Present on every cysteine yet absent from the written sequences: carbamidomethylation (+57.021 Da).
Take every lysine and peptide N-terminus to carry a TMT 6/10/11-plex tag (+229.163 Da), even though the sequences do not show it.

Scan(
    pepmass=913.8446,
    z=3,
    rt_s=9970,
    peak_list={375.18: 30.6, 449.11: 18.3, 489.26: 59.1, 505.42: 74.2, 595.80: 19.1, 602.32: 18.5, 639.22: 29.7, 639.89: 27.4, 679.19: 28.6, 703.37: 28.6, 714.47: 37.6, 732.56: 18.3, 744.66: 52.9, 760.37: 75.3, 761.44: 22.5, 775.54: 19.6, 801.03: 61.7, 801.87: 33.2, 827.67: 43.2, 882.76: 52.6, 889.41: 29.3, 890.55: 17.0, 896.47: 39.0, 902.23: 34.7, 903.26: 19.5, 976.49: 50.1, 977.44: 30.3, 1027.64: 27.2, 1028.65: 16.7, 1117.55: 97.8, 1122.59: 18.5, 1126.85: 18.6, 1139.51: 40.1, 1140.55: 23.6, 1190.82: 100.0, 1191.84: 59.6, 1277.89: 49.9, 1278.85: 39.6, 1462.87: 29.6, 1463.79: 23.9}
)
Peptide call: INASVLSLYSPILYSEGTLNSIR
Posterior probability: 99%
Other possibilities: none
Mods: only the fixed ones; Theoretical neutral mass: 2738.5057 Da; Share of listed intensity explained: 65%; Bond coverage: 13 of 22; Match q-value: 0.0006; Protein: Uncharacterized protein (PAPYR_9879, A0ABQ8UB17); Precursor neutral mass: 2738.512 Da
Peaks accounted for: 375.18: y3; 489.26: y4; 595.80: b9^2; 602.32: y5; 703.37: y6; 714.47: b5; 744.66: b12^2; 760.37: y7; 761.44: y7 M+1; 775.54: y14^2; 801.03: b13^2; 882.76: b14^2; 889.41: y8; 890.55: y8 M+1; 896.47: b7-H2O; 976.49: y9; 977.44: y9 M+1; 1027.64: b8; 1028.65: b8 M+1; 1122.59: y10-NH3; 1139.51: y10; 1140.55: y10 M+1; 1190.82: b9; 1191.84: b9 M+1; 1462.87: y13; 1463.79: y13 M+1

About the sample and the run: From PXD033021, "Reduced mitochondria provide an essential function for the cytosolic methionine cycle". The material is from Paratrimastix pyriformis. Protein cleavage by trypsin. The spectra come from Orbitrap Fusion, and fragmentation was by CID. Low-resolution MS/MS; allow 0.5 m/z on fragment masses.